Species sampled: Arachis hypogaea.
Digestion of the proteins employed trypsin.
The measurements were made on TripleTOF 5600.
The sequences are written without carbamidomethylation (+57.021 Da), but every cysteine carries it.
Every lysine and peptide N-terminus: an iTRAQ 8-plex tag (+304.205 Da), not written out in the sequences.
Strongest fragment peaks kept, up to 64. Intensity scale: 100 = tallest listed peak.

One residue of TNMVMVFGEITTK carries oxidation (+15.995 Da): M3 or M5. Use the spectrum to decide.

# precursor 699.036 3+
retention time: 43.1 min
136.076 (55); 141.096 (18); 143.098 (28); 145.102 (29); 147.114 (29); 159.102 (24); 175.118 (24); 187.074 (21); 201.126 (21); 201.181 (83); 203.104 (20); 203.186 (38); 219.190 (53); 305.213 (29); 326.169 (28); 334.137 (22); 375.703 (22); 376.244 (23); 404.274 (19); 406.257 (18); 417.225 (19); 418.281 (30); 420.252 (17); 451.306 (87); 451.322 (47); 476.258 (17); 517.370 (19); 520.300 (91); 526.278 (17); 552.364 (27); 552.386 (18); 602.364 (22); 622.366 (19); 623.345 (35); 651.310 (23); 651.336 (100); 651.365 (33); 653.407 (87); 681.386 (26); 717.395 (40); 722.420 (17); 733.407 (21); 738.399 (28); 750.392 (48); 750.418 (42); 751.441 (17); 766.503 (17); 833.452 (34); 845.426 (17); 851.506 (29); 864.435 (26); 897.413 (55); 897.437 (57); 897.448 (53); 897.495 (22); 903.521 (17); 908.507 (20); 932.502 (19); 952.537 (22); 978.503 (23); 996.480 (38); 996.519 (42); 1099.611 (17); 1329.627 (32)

The site of modification is M5; the peptide is TNMVM[Oxidation]VFGEITTK. For b3 at 651.336 and b4 at 750.418, M5 gives a match and placement on M3 gives none.

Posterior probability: 99%
Marked peaks: 305.213 intact tag, 334.137 FGE internal, 406.257 b1, 451.322 y1, 520.300 b2, 552.364 y2, 623.345 a3, 651.336 b3, 653.407 y3, 750.418 b4, 766.503 y4, 897.448 b5, 978.503 b6-H2O, 996.519 b6, 1099.611 y7, 1329.627 b9